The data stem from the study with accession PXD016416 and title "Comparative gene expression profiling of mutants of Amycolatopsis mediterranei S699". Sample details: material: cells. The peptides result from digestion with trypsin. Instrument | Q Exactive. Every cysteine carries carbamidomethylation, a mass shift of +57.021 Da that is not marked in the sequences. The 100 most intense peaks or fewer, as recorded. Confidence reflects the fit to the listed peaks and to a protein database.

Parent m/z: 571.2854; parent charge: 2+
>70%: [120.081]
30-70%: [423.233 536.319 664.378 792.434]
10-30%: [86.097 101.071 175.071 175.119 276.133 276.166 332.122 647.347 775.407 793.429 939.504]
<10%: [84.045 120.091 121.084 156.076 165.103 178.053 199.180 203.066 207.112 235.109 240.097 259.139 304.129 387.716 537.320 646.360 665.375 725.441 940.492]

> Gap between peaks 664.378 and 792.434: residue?
Peak-to-peak difference 128.056; matches glutamine (Q), residue mass 128.059.

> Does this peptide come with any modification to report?
No modification to report.

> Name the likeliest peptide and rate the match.
DSFQQLFTR
Certainty: 0.99

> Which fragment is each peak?
175.119  y1
276.166  y2
423.233  y3
536.319  y4
664.378  y5
792.434  y6
939.504  y7
203.066  b2
259.139  y2-NH3
646.360  y5-H2O
647.347  y5-NH3
775.407  y6-NH3
387.716  y6-H2O++
332.122  b3-H2O
175.071  a2
207.112  int SF-CO
235.109  int SF
276.133  int FQ
84.045  immonium Q-NH3
86.097  immonium L/I
101.071  immonium Q
120.081  immonium F
121.084  immonium F iso1
537.320  y4 iso1
665.375  y5 iso1

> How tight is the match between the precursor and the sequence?
With a calculated m/z of 571.2855, the error comes to -0.1 ppm.

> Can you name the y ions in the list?
y1, y2, y3, y4, y5, y6 and y7.

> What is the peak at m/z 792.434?
The ion y6 gives the peak at m/z 792.434; it corresponds to the last 6 residues (QQLFTR), charge 1+.